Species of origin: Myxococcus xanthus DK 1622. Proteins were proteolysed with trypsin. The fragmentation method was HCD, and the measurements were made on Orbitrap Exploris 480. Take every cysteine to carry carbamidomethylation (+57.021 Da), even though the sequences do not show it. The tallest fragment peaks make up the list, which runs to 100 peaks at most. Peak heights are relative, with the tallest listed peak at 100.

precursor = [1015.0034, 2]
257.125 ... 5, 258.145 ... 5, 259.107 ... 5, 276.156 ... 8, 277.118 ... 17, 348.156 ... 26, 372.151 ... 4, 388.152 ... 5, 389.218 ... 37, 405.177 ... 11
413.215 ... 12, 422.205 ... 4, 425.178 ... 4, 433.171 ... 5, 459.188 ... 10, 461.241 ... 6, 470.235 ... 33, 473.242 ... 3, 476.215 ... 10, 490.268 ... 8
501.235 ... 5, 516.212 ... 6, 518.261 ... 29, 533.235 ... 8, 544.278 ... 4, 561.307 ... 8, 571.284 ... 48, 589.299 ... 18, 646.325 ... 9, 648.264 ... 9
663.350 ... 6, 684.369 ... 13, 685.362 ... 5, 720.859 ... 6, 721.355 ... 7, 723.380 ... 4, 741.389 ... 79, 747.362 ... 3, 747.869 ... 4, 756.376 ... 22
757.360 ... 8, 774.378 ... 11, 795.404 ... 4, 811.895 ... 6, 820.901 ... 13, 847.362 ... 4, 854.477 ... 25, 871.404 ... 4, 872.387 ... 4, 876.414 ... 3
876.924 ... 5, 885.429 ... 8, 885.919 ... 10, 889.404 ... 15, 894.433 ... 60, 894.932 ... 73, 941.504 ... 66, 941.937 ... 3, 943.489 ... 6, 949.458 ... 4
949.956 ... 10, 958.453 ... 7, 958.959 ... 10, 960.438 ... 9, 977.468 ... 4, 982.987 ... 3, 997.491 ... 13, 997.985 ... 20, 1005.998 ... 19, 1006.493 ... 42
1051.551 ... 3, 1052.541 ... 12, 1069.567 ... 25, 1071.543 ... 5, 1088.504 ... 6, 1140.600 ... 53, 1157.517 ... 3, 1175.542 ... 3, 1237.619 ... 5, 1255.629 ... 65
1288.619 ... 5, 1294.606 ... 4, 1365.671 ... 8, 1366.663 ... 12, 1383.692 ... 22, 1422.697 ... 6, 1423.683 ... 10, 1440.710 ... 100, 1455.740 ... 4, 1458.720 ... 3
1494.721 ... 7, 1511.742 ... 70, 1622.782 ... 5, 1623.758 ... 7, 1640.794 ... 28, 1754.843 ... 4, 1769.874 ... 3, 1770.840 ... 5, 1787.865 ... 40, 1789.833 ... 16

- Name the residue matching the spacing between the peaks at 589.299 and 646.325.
  The peaks are 57.026 apart, matching glycine (G) with residue mass 57.021.

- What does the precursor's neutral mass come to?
  2027.992 Da, obtained as 2 × (m/z − 1.00728).

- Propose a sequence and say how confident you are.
  LQFEAGQDAQSLGLTGHEK (0.99)

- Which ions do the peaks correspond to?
  257.125 (internal AGQ), 258.145 (y2-H2O), 259.107 (internal FE-H2O), 276.156 (y2), 277.118 (internal FE), 348.156 (internal FEA), 372.151 (internal AGQD), 389.218 (b3), 405.177 (internal QFE), 413.215 (y3), 425.178 (internal TGHE), 470.235 (y4), 476.215 (internal QFEA), 490.268 (a4), 501.235 (b4-NH3), 518.261 (b4), 561.307 (a5), 571.284 (y5), 589.299 (b5), 646.325 (b6), 684.369 (y6), 720.859 (y14²⁺), 721.355 (y14²⁺ 13C), 723.380 (y7-H2O), 741.389 (y7), 747.869 (y15-NH3²⁺), 756.376 (y15²⁺), 757.360 (b7-NH3), 774.378 (b7), 811.895 (y16-H2O²⁺), 820.901 (y16²⁺), 854.477 (y8), 871.404 (b8-H2O), 872.387 (b8-NH3), 885.429 (y17-H2O²⁺), 885.919 (y17-NH3²⁺), 889.404 (b8), 894.433 (y17²⁺), 894.932 (y17²⁺ 13C), 941.504 (y9), 949.458 (y18-H2O²⁺), 949.956 (y18-NH3²⁺), 958.453 (y18²⁺), 958.959 (y18²⁺ 13C), 960.438 (b9), 1005.998 (precursor-H2O²⁺), 1006.493 (precursor-NH3²⁺), 1051.551 (y10-H2O), 1052.541 (y10-NH3), 1069.567 (y10), 1088.504 (b10), 1140.600 (y11), 1157.517 (b11-H2O), 1175.542 (b11), 1237.619 (y12-H2O), 1255.629 (y12), 1288.619 (b12), 1365.671 (y13-H2O), 1366.663 (y13-NH3), 1383.692 (y13), 1422.697 (y14-H2O), 1423.683 (y14-NH3), 1440.710 (y14), 1458.720 (b14), 1494.721 (y15-NH3), 1511.742 (y15), 1622.782 (y16-H2O), 1623.758 (y16-NH3), 1640.794 (y16), 1770.840 (y17-NH3), 1787.865 (y17)